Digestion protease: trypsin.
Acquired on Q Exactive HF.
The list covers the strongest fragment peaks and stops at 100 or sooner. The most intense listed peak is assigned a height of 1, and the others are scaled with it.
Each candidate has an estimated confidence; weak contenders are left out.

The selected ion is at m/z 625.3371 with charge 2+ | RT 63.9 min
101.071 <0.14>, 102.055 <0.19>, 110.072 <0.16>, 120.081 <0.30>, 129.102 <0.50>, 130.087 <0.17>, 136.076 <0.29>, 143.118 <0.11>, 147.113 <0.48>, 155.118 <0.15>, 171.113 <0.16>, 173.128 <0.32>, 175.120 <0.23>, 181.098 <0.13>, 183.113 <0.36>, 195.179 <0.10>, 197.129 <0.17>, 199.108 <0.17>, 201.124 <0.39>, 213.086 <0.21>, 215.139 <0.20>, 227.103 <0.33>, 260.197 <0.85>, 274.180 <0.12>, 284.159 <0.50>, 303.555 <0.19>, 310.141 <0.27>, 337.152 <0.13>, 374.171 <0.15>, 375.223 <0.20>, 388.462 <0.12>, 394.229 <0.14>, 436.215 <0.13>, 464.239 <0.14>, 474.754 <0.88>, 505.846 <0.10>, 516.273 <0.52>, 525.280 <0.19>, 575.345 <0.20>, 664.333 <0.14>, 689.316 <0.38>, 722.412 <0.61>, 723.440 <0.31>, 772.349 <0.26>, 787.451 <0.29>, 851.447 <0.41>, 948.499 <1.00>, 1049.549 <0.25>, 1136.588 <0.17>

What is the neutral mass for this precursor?
Using (m/z − 1.00728) × 2, the mass is 1248.660 Da.

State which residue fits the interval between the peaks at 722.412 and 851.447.
Observed 129.035, residue mass 129.043, matched to glutamate (E).

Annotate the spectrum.
m/z 147.113: y1
m/z 260.197: y2
m/z 375.223: y3
m/z 575.345: y5
m/z 722.412: y6
m/z 851.447: y7
m/z 948.499: y8
m/z 474.754: y8 2+
m/z 1049.549: y9
m/z 525.280: y9 2+
m/z 1136.588: y10
m/z 201.124: b2
m/z 129.102: y1-H2O
m/z 130.087: y1-NH3
m/z 516.273: y9-H2O 2+
m/z 183.113: b2-H2O
m/z 284.159: b3-H2O
m/z 173.128: a2
m/z 274.180: a3
m/z 171.113: internal TP-CO
m/z 181.098: internal TP-H2O
m/z 199.108: internal TP
m/z 227.103: internal PE
m/z 374.171: internal PEF
m/z 689.316: internal PEFTVD
m/z 102.055: E immonium
m/z 120.081: F immonium

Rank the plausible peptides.
LSTPEFTVDLK (0.99)